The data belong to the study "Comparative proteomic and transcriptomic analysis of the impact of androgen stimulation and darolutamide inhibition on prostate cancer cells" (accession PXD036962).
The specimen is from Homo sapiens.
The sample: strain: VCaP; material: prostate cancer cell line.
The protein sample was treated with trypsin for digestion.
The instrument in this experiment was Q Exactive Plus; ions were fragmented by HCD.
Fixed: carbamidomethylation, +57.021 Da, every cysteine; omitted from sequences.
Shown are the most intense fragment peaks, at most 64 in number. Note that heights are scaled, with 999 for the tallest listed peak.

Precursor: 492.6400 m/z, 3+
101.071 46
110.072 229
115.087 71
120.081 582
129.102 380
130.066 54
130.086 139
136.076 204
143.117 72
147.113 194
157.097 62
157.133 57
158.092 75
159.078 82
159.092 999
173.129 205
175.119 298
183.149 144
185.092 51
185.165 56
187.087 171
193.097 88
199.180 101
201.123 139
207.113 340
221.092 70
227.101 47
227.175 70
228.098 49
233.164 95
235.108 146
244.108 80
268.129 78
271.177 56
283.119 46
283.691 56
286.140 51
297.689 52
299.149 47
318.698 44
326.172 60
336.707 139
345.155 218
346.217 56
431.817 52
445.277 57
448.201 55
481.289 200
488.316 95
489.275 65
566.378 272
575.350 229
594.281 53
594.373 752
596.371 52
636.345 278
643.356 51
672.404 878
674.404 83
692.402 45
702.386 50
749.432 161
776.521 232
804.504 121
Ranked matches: {"IRPNLPIPSTVLR": "99%"}
Modified residues: none; Error: -0.1 ppm; Backbone bonds with an ion: 7 of 12; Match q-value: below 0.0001; Protein's organism: Homo sapiens
Peak assignments:
y1-17 158.09
y1 175.12
int PST-18 268.13
y2-17 271.18
int PST 286.14
b5(2+) 297.69
y6(2+) 336.71
b6(2+) 346.22
b4 481.29
y4 488.32
a5 566.38
y5 575.35
b5 594.37
y6 672.40
b6-17 674.40
b7 804.50